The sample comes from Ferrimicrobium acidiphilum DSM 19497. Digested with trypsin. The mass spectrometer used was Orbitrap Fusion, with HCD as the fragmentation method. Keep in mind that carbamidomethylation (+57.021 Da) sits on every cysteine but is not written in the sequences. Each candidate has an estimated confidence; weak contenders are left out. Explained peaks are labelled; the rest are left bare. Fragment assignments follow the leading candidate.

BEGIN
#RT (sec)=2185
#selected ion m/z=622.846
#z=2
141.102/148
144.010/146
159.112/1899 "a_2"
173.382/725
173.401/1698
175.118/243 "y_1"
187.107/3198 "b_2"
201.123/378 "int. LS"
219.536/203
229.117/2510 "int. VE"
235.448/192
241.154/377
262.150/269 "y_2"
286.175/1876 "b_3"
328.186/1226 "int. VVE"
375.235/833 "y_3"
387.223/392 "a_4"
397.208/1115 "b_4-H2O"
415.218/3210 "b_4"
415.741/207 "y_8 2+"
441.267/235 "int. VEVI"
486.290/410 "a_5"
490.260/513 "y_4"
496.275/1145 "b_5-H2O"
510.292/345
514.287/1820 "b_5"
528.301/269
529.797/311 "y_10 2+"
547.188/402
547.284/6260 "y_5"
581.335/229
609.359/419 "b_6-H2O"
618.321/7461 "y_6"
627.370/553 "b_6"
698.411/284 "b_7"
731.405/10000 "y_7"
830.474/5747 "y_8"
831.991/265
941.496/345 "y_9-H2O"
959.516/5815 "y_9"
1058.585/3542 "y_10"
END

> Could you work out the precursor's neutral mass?
The value is 1243.677 Da, the product of (m/z − 1.00728) and 2.

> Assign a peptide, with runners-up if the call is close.
SVVEVIAGDLSR, almost certain, 99%

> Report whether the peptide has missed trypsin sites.
Zero missed sites.

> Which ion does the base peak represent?
The ion y_7 accounts for m/z 731.405: the last 7 residues (IAGDLSR), charge 1+.